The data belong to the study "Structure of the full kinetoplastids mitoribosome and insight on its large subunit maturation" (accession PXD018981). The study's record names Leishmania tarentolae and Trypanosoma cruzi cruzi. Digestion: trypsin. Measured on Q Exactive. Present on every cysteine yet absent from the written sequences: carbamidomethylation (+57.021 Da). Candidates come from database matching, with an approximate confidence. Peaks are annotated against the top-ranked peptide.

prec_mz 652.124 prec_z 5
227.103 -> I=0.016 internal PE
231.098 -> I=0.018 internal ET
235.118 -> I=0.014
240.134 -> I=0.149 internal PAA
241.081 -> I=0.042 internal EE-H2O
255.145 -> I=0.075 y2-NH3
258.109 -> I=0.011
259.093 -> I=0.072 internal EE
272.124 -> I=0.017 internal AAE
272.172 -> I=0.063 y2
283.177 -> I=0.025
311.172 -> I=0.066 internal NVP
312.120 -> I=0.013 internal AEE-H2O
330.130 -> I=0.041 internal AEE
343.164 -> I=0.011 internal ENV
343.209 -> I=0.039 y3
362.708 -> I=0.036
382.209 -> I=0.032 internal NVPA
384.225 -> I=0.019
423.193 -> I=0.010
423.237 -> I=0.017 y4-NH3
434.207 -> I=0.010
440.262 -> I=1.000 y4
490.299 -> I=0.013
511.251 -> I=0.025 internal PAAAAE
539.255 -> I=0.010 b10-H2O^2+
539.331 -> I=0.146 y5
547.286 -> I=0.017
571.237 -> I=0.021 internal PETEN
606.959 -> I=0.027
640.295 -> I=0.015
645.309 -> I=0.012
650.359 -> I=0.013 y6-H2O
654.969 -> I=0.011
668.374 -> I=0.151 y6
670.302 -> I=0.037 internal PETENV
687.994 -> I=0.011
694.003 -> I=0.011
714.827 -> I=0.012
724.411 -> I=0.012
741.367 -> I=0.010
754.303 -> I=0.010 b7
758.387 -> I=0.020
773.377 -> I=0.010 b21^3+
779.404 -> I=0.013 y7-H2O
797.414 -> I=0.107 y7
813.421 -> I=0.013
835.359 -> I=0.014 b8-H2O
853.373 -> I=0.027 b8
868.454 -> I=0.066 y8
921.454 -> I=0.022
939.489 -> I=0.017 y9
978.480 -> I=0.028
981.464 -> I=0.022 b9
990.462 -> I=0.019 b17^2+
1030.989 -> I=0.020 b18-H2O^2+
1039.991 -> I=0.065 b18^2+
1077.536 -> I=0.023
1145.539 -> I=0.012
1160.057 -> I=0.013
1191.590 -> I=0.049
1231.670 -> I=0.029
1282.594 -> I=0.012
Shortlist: {"EGVHSDEVKNWKPETENVPAAAAEEVPAPR": "90%"}
Modified residues: none | Calculated mass: 3255.5796 Da | Explained intensity: 83% | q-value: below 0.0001 | Protein: Dihydrolipoamide acetyltransferase component of pyruvate dehydrogenase complex (LtaPh_3627200, A0A640KUM4) | Protein positions: 101-130 | Measured neutral mass: 3255.584 Da